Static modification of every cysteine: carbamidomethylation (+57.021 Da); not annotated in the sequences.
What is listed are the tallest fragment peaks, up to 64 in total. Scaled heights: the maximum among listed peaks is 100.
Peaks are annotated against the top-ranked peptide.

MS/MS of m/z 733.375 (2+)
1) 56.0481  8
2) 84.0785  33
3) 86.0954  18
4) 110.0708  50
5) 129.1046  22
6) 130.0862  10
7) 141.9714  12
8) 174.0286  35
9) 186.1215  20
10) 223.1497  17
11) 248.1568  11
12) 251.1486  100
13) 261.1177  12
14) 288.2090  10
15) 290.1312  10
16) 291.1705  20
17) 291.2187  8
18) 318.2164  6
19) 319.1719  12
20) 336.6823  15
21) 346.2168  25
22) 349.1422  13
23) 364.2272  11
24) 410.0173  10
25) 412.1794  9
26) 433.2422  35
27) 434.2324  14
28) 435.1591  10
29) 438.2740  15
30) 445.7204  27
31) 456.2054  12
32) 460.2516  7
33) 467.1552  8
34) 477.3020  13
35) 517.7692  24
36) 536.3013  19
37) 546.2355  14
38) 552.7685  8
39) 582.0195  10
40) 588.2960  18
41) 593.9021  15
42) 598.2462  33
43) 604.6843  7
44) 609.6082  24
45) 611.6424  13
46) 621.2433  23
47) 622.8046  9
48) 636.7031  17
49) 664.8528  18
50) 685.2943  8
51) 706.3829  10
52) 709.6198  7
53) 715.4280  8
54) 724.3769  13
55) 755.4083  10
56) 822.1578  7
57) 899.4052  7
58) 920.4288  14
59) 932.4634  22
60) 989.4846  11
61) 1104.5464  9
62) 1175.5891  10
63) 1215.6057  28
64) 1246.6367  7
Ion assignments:
* 251.1486 = b2
* 110.0708 = imm. H
* 433.2422 = y5
* 1215.6057 = y12
* 346.2168 = b3-H2O
* 186.1215 = y2-H2O
* 291.1705 = y3
* 86.0954 = imm. L/I
* 664.8528 = y13++
* 588.2960 = b11++
* 223.1497 = a2
* 724.3769 = precursor-H2O++
* 364.2272 = b3
* 1175.5891 = b11
* 130.0862 = y1-NH3
* 622.8046 = b12-H2O++
* 1104.5464 = b10
Top candidate: HLINGHFVDAASGK (highly likely, 90%)
Modified residues: none
Calculated mass: 1464.7474 Da
Cleavages seen: 6 of 13
From protein: aldehyde dehydrogenase (NAD(+)) (L484_014994, W9RMT5)

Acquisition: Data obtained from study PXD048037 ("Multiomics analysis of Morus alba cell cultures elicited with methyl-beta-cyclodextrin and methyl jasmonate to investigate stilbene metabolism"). Sample source (organism): Morus alba. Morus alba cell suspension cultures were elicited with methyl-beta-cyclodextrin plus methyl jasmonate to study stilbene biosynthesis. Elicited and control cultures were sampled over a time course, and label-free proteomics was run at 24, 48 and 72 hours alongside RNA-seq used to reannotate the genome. The enzyme used for digestion was trypsin. MS instrument: 6550 iFunnel Q-TOF LC/MS | fragmentation: CID.